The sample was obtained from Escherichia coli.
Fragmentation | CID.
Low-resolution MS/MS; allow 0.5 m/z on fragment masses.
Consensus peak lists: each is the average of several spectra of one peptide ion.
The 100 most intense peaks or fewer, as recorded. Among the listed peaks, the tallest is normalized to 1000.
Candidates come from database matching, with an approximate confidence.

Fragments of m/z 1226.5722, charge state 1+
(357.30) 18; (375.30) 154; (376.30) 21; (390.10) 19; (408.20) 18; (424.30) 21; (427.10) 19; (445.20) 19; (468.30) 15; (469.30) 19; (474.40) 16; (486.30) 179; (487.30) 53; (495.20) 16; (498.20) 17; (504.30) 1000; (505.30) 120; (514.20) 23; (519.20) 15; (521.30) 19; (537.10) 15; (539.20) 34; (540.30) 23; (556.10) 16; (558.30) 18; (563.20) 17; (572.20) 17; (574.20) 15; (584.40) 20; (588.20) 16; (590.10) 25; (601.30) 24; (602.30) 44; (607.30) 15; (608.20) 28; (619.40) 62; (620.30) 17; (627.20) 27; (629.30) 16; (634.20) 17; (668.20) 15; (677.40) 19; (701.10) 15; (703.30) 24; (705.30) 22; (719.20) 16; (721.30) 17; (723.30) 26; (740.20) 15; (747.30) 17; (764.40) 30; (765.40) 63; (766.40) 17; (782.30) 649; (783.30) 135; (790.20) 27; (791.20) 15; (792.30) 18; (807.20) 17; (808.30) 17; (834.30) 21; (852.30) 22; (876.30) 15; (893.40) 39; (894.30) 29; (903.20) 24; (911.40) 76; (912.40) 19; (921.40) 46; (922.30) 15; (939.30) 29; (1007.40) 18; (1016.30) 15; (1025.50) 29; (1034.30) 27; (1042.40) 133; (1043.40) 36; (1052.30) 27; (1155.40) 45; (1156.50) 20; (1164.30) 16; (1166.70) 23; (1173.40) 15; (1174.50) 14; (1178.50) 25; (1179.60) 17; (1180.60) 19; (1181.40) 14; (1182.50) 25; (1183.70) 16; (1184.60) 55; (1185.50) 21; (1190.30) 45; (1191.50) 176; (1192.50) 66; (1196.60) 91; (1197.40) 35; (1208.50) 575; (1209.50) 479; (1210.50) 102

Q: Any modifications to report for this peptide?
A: No.

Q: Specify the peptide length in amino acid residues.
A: The peptide is 10 residues long.

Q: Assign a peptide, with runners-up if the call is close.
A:
1. ALMEYDESLR (99%)

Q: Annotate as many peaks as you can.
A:
mz,ion
375.30,y3
504.30,y4
782.30,y6
1042.40,y8
486.30,y4-H2O
1208.50,precursor-H2O
376.30,y3 iso1
487.30,y4-H2O iso1
505.30,y4 iso1
783.30,y6 iso1
1043.40,y8 iso1

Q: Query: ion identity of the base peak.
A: m/z 504.30 = y4; the last 4 residues (ESLR), charge 1+.